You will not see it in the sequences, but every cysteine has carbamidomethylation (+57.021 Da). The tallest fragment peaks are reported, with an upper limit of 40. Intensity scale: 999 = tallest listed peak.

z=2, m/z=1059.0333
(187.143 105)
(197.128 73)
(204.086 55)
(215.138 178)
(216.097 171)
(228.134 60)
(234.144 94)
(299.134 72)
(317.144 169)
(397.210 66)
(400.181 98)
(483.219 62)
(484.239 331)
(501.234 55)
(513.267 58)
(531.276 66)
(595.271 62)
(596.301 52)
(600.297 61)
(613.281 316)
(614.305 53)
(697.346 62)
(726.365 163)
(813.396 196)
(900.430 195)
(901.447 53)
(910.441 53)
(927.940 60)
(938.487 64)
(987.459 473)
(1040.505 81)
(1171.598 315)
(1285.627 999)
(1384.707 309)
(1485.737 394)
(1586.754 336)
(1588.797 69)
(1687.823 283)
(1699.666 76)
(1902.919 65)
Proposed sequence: ITSQTTTVNLASSSIESYSK
Confidence in the match: firm
Mods: none | Chemical formula: C89H149N23O36 | Error: -0.7 ppm | Explained intensity: 71% | Backbone bonds with an ion: 13 of 19 | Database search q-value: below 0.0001 | Source protein: Dolichyl-diphosphooligosaccharide--protein glycosyltransferase subunit 1 (MEDL_18296, A0A8S3R481) | Residues: 703-722 | Observed mass: 2116.052 Da
Identified fragments:
234.144 → y2
397.210 → y3
484.239 → y4
613.281 → y5
726.365 → y6
813.396 → y7
900.430 → y8
987.459 → y9
1285.627 → y12
1485.737 → y14
1687.823 → y16
1902.919 → y18
215.138 → b2
531.276 → b5
595.271 → y5-H2O
197.128 → b2-H2O
513.267 → b5-H2O
187.143 → a2
216.097 → int(SQ)
228.134 → int(NL)
299.134 → int(TSQ-H2O)
317.144 → int(TSQ)

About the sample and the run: The sample analysed here came from Mytilus edulis. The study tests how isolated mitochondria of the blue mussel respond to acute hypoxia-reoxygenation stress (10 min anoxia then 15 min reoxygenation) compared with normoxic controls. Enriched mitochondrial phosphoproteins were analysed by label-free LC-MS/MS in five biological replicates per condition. Conditions of this sample: material: digestive gland mitochondria; extract: phosphoprotein enrichment; treatment: normoxic control. Digestion protease: trypsin. MS/MS acquired on Q Exactive.